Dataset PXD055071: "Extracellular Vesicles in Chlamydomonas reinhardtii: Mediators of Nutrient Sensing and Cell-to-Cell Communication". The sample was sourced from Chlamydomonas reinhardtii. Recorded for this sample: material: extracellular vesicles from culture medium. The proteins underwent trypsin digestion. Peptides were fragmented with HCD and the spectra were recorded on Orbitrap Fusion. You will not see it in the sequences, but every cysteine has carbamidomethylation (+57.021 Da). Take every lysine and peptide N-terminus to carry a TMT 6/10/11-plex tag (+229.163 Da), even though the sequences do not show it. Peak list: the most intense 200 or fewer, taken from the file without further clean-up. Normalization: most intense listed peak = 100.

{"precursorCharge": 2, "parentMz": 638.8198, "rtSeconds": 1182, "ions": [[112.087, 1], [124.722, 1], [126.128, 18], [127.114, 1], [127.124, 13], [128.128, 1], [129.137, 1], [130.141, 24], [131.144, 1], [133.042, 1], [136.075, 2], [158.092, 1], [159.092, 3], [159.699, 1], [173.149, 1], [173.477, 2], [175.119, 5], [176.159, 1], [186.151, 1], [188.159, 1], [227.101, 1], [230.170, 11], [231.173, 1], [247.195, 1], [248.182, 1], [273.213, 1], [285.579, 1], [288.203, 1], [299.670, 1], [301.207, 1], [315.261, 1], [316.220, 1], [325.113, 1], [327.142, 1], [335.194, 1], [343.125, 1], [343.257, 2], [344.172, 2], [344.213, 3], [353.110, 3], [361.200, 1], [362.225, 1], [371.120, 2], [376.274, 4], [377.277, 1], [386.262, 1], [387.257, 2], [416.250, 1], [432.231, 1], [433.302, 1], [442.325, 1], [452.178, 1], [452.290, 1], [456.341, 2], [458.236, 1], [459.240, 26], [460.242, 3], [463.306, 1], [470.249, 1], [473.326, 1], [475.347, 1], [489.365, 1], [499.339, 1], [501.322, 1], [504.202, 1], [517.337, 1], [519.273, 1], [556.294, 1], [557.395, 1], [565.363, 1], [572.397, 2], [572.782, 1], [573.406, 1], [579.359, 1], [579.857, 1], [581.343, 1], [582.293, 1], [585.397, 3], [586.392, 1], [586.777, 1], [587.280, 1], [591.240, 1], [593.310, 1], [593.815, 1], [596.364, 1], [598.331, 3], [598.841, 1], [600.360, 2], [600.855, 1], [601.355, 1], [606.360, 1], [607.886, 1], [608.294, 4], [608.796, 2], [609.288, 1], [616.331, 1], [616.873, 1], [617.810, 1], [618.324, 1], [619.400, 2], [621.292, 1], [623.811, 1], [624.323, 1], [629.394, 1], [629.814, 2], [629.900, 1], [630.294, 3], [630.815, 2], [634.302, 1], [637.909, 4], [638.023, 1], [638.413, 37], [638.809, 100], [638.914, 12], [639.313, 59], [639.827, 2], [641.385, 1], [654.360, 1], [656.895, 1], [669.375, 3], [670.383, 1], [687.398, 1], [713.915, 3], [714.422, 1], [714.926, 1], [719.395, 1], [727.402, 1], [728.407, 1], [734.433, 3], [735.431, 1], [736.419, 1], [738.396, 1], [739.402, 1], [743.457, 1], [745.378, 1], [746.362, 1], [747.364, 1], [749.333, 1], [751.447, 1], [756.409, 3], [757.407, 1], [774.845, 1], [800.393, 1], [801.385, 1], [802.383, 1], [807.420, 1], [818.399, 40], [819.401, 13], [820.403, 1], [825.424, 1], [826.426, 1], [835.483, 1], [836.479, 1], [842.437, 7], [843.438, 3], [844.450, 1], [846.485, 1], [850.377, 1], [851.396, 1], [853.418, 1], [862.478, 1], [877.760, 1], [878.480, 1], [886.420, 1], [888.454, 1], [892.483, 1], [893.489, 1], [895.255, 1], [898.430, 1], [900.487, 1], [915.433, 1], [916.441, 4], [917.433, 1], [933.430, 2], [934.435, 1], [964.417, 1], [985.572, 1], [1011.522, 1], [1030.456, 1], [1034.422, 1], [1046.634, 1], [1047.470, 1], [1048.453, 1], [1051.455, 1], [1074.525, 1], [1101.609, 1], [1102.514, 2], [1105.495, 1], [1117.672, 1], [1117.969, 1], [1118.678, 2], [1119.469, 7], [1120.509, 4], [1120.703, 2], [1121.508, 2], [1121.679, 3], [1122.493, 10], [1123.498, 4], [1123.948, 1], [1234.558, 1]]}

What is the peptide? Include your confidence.
NDPLSCWR
Est. probability: 99%

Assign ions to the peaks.
175.12 y1 | 361.20 y2 | 818.40 y6 | 933.43 y7 | 344.21 b1 | 459.24 b2 | 556.29 b3 | 669.38 b4 | 756.41 b5 | 916.44 b6 | 1102.51 b7 | 158.09 y1-NH3 | 344.17 y2-NH3 | 504.20 y3-NH3 | 591.24 y4-NH3 | 800.39 y6-H2O | 738.40 b5-H2O | 898.43 b6-H2O | 316.22 a1 | 641.39 a4 | 1074.53 a7 | 629.81 prec-H2O²⁺ | 112.09 imm R-NH3 | 133.04 imm C(cam) | 159.09 imm W | 230.17 tag ion | 126.13 tag reporter | 127.12 tag reporter | 128.13 tag reporter | 129.14 tag reporter | 130.14 tag reporter | 131.14 tag reporter | 231.17 tag ion M+1 | 460.24 b2 M+1 | 670.38 b4 M+1 | 739.40 b5-H2O M+1 | 757.41 b5 M+1 | 819.40 y6 M+1 | 820.40 y6 M+2 | 934.44 y7 M+1

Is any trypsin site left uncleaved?
Zero missed sites.